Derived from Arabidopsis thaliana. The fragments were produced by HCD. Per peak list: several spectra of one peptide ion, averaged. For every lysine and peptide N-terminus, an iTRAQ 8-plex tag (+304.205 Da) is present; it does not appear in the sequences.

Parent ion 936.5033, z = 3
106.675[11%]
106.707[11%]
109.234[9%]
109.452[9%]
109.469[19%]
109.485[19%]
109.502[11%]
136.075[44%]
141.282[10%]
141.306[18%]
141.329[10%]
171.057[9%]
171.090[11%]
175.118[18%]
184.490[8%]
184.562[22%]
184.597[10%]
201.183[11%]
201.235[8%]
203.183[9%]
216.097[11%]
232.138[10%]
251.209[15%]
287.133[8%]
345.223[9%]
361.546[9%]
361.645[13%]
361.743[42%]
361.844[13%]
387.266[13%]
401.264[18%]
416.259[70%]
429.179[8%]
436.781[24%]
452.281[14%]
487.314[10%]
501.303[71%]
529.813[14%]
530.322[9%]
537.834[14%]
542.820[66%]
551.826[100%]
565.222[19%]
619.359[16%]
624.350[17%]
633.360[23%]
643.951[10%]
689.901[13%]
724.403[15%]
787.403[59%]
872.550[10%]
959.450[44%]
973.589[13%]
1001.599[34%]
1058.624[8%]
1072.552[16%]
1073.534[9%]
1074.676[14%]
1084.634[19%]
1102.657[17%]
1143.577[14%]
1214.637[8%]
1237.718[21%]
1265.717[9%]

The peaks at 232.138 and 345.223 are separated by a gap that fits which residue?
The residue mass of leucine or isoleucine (L/I) is 113.084, which matches the gap of 113.085.

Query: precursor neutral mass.
2806.488 Da, the result of (m/z minus 1.00728) times 3.

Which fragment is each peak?
136.075	immonium Y
175.118	y1
216.097	internal SQ
232.138	y2
287.133	internal SQA
345.223	y3
401.264	b4^2+
416.259	y4
436.781	b5^2+
501.303	b6^2+
542.820	b7-18^2+
551.826	b7^2+
624.350	b8-18^2+
633.360	b8^2+
689.901	b9^2+
724.403	b10-18^2+
787.403	y8
872.550	b5
959.450	y10
1001.599	b6
1084.634	b7-18
1102.657	b7
1143.577	y12
1237.718	a8
1265.717	b8

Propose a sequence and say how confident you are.
* RVQLAETYLSQAALGDANADAIGR (high)

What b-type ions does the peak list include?
b4, b5, b6, b7, b8 and b9.

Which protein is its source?
Ribulose bisphosphate carboxylase/oxygenase activase, chloroplastic (RCA, P10896), residues 409 to 432.

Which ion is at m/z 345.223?
Peak m/z 345.223 -> y3: the last 3 residues (IGR), charge 1+.

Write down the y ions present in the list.
y1, y2, y3, y4, y8, y10 and y12.